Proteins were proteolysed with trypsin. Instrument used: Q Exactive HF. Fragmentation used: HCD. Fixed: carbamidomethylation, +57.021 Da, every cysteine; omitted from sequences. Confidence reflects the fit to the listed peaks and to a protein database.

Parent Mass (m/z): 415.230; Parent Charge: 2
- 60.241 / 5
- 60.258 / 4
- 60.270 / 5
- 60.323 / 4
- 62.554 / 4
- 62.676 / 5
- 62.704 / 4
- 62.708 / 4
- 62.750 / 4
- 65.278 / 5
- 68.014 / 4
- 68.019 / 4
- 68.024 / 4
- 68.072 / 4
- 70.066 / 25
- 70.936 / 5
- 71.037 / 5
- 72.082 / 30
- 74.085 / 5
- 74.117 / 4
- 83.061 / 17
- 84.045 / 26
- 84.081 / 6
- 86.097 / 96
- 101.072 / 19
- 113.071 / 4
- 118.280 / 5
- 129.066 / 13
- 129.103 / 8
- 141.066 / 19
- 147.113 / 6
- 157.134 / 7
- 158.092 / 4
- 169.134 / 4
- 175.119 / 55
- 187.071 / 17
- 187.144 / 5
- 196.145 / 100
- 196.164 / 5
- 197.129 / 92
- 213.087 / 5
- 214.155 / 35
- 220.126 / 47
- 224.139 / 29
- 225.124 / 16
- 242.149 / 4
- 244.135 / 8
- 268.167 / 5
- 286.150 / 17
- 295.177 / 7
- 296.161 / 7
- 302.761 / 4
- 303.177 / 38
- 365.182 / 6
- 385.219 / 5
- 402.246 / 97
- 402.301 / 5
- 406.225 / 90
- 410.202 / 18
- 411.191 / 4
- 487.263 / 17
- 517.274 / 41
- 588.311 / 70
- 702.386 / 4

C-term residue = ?
R, arginine.

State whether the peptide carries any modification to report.
None.

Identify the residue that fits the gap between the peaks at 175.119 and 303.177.
The residue mass of glutamine (Q) is 128.059, which matches the gap of 128.058.

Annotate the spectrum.
y1 = 175.119; y2 = 303.177; y3 = 402.246; y4 = 517.274; y5 = 588.311; b2 = 242.149; y1-NH3 = 158.092; y2-NH3 = 286.150; y3-NH3 = 385.219; b2-H2O = 224.139; b2-NH3 = 225.124; b3-H2O = 295.177; b3-NH3 = 296.161; b4-H2O = 410.202; b4-NH3 = 411.191; a1 = 101.072; a2 = 214.155; precursor-H2O++ = 406.225; internal AD = 187.071; imm(V) = 72.082; imm(Q-NH3) = 84.045; imm(L/I) = 86.097

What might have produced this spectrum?
QLADVQR
Estimated confidence: near certain